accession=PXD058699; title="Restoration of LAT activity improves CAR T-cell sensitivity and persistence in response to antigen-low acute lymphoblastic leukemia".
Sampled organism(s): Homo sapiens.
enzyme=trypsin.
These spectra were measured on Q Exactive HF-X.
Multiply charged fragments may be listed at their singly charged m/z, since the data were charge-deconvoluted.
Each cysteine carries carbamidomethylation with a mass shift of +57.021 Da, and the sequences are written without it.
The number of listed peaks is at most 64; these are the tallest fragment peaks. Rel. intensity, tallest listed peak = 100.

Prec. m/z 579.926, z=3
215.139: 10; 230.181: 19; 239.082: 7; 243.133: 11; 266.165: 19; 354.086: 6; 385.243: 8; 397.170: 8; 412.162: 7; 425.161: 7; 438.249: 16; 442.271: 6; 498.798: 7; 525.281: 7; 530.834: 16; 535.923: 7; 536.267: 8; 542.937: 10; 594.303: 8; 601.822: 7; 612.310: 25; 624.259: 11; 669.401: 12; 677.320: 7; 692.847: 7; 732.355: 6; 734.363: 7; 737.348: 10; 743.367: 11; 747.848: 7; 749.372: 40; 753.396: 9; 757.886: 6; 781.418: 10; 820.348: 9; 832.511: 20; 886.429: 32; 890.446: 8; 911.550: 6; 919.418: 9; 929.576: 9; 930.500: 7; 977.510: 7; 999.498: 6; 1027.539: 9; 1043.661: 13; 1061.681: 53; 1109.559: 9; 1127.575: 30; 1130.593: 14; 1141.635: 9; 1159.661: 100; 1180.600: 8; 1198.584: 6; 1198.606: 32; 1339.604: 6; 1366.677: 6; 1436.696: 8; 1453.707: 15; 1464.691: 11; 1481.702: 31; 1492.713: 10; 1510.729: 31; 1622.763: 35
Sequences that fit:
1) WS[+79.9663]WAGALHHSSPGHK [99%]
PTMs: phosphorylation on S2
Bonds covered: 8 of 14
Source protein: MAP7 domain-containing protein 1 (MAP7D1, Q3KQU3)
Taxon: Homo sapiens
Precursor neutral mass: 1736.756 Da
Order not fixed by the main ion series: W1-S2, G5-L7, P12-K15
Assigned peaks:
749.372: y7+
1198.606: y12+
886.429: y8+
1127.575: y11+
612.310: y6+
438.249: y4+
1453.707: y14-H3PO4+
1109.559: y11-H2O+
1180.600: y12-H2O+
594.303: y6-H2O+
525.281: y5+
692.847: y13++
1366.677: y13-H2O+
354.086: b2+
732.355: y7-NH3+